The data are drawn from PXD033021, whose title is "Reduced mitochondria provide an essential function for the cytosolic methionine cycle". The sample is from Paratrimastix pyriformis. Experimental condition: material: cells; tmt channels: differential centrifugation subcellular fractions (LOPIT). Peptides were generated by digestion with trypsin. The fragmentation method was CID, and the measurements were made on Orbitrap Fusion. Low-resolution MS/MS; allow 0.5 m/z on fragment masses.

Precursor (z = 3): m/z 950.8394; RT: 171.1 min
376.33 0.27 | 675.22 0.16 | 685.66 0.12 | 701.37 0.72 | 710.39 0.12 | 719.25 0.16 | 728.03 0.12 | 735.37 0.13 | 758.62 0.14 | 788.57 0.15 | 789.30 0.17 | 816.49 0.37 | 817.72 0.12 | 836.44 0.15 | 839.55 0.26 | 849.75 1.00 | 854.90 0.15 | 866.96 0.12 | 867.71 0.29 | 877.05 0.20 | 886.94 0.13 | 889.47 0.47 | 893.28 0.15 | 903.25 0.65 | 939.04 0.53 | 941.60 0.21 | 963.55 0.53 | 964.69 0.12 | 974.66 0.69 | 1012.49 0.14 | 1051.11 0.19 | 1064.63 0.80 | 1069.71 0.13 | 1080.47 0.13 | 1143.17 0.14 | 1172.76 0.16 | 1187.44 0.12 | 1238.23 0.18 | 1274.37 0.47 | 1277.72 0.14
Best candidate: (+229.16)-TQFIMITPLDVSDWASDPDIK(+229.16)
Posterior probability: 0.90
Monoisotopic mass: 2849.4927 Da
Matched intensity: 50%
Bond coverage: 10 of 20
Protein: PNPLA domain-containing protein (PAPYR_2543, A0ABQ8UPK4)
Residues: 373-393
Order taken from the database: T1-I4, M5-I6, P8-L9, D10-S12, D13-W14, P18-I20
Annotated peaks: 376.33: y1, 701.37: y4, 719.25: b4, 788.57: b12++, 789.30: y12++, 816.49: y5, 903.25: y6, 939.04: b14++, 963.55: b6, 964.69: b6 13C, 974.66: y7 or b15++, 1064.63: b7, 1172.76: b19-H2O++, 1238.23: b20++